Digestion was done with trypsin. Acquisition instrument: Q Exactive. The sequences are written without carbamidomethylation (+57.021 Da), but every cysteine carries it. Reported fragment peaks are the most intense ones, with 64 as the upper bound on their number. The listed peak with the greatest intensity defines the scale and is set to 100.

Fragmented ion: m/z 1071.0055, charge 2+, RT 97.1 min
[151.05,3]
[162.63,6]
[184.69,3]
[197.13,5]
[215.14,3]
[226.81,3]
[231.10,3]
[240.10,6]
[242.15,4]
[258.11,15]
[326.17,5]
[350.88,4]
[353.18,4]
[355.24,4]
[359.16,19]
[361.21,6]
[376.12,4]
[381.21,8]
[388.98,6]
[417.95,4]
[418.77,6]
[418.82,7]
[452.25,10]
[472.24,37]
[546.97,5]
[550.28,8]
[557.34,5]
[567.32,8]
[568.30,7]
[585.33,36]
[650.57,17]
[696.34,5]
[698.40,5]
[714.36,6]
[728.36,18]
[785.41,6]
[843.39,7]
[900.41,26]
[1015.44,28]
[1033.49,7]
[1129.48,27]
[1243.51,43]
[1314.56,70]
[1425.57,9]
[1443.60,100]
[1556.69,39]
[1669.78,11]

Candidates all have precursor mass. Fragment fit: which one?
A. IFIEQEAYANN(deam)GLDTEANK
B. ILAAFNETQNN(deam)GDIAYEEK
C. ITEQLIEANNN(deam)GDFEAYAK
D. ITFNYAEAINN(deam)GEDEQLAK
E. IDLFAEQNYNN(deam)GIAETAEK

Answer: C, ITEQLIEANNN(deam)GDFEAYAK.

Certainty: 0.98
Fragment matches:
- 197.13: b2-H2O
- 215.14: b2
- 231.10: internal TE
- 240.10: internal EQ-H2O
- 242.15: internal QL
- 258.11: internal EQ
- 326.17: b3-H2O
- 355.24: internal QLI
- 359.16: internal TEQ
- 381.21: y3
- 452.25: y4
- 472.24: b4
- 567.32: b5-H2O
- 568.30: b5-NH3
- 585.33: b5
- 698.40: b6
- 728.36: y6
- 843.39: y7
- 900.41: y8
- 1015.44: y9
- 1129.48: y10
- 1243.51: y11
- 1314.56: y12
- 1425.57: y13-H2O
- 1443.60: y13
- 1556.69: y14
- 1669.78: y15